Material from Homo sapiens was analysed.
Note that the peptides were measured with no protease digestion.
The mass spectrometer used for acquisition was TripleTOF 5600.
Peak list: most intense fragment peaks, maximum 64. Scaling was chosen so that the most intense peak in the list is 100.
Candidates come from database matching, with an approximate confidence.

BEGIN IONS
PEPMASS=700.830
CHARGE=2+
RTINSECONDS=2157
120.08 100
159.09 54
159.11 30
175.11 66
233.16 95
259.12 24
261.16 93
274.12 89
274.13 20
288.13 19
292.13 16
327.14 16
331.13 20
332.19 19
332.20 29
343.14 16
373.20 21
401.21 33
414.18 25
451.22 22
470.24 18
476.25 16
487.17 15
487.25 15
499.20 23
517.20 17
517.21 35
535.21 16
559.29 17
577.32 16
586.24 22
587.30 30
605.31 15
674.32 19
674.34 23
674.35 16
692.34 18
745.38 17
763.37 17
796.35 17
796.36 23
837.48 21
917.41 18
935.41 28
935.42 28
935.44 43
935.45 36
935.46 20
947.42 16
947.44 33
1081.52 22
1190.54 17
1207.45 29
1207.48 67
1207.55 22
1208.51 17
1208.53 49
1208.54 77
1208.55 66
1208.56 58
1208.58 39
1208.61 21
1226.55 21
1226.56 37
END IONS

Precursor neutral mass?
By the relation M = (m/z − 1.00728) × 2, M is 1399.645 Da.

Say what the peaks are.
y2 +VG 175.11; y9 796.35; b2 +IF 261.16; b3 +A 332.20; b5 +SW 605.31; b6 +S 692.34; b7 +A 763.37; b9 +GD 935.42; b12 +FGS 1226.55; b4-H2O 401.21; b5-H2O 587.30; b6-H2O 674.34; b7-H2O 745.38; b9-H2O 917.41; b12-H2O 1208.54; a2 233.16; int. FGS-H2O 274.12; int. FGS 292.13; int. SAGD 331.13; immonium F 120.08; immonium W 159.09

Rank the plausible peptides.
IFASWSAGDFGSVG
Conf.: secure, 99%

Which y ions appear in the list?
y2 and y9.